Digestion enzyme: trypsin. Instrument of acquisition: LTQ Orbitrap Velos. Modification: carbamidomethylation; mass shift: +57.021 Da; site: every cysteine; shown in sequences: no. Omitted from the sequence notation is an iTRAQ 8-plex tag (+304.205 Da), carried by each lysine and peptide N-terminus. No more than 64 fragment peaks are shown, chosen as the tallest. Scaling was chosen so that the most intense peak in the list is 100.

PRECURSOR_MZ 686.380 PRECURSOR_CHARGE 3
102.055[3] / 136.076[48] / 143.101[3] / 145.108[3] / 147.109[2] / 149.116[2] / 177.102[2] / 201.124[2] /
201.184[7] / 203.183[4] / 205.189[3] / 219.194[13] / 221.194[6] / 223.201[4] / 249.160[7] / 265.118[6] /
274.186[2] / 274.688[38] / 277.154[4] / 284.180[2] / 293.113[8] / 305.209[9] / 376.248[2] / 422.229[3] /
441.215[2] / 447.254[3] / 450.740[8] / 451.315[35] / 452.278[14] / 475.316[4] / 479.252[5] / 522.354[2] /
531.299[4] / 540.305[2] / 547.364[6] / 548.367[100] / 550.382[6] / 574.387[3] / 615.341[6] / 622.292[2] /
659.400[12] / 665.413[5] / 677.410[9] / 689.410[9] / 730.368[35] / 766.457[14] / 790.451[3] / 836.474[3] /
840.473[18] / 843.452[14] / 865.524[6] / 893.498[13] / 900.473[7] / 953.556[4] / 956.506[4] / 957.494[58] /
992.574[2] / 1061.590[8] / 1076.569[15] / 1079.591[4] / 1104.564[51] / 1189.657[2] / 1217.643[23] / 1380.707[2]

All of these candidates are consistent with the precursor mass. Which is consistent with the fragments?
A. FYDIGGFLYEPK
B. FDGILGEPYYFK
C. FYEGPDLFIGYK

A

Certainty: high
Annotation: 102.055 = imm(E), 136.076 = imm(Y), 249.160 = internal-LY-CO, 265.118 = internal-YE-CO, 274.688 = y2++, 277.154 = internal-LY, 293.113 = internal-YE, 305.209 = whole tag, 451.315 = y1, 452.278 = b1, 548.367 = y2, 615.341 = b2, 659.400 = y3-H2O, 677.410 = y3, 730.368 = b3, 840.473 = y4, 843.452 = b4, 900.473 = b5, 953.556 = y5, 957.494 = b6, 1076.569 = a7, 1104.564 = b7, 1189.657 = a8, 1217.643 = b8, 1380.707 = b9